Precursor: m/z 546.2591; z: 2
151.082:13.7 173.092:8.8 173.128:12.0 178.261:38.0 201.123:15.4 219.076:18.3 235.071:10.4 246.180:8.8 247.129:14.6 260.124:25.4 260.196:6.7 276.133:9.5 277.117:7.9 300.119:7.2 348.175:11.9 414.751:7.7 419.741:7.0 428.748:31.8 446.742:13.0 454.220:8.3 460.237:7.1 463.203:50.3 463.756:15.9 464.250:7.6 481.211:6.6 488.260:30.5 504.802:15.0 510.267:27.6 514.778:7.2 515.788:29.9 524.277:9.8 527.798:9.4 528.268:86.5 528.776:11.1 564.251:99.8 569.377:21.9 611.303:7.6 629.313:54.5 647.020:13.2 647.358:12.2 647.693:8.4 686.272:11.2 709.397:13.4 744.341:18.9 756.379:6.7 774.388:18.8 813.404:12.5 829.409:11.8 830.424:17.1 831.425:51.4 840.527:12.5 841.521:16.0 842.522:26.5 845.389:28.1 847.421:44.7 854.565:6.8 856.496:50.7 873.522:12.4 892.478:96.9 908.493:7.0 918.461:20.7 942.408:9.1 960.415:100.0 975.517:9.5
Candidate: ETSPITDTDL
Posterior probability: 0.99
Formula: C45H74N10O21 | Calculated mass: 1090.5030 Da | Matched intensity: 36% | Cleavages seen: 6 of 9 | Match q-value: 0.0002 | From protein: E3 ubiquitin-protein ligase MYCBP2 (MYCBP2, O75592) | Position in protein: 3458-3467 | Order not shown by the fragments: E1-S3, P4-I5
Annotated peaks:
y2+	247.13
b3-H2O+	300.12
y3+	348.18
y4+	463.20
b5+	528.27
y5+	564.25
b6-H2O+	611.30
b6+	629.31
b7+	744.34
y7-H2O+	756.38
y7+	774.39
b8+	845.39
b9-H2O+	942.41
b9+	960.42

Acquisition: Sampled organism(s): Homo sapiens. Sample conditions: material: brain tumor tissue; clinical group: medulloblastoma; extract: HLA class I immunoprecipitation (W6/32). The peptides were analyzed without enzymatic digestion. Measured on Orbitrap Fusion Lumos (CID).